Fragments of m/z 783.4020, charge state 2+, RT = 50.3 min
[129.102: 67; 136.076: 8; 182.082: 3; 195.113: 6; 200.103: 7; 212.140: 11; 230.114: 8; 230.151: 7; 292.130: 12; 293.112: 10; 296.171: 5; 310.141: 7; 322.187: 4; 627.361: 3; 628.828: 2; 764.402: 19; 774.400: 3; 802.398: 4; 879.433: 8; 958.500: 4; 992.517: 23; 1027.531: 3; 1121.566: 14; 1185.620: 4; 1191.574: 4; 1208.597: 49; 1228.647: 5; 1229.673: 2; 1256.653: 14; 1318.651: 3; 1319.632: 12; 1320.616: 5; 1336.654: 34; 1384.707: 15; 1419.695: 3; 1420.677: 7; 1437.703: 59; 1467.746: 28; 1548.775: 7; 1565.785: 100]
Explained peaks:
136.076	imm Y
182.082	y1
200.103	int(AQ)
212.140	b2-H2O
230.114	int(TQ)
230.151	b2
292.130	y2-H2O
293.112	y2-NH3
310.141	y2
628.828	b11^2+
764.402	y6
774.400	precursor-H2O^2+
802.398	b7
879.433	y7
958.500	b8
992.517	y8
1121.566	y9
1185.620	b10
1191.574	y10-NH3
1208.597	y10
1256.653	b11
1318.651	y11-H2O
1319.632	y11-NH3
1336.654	y11
1384.707	b12
1419.695	y12-H2O
1420.677	y12-NH3
1437.703	y12
Interpretation: KTQSELDRINAQY - secure
PTMs: none | Calculated mass: 1564.7845 Da | Share of listed intensity explained: 60% | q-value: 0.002 | Precursor neutral mass: 1564.789 Da | Stretches of unproven order: I9-N10

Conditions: This sample is of Homo sapiens origin. Sample conditions: extract: MHC class I immunoprecipitated peptides. The analysis was done without digesting the sample with a protease. MS instrument: orbitrap.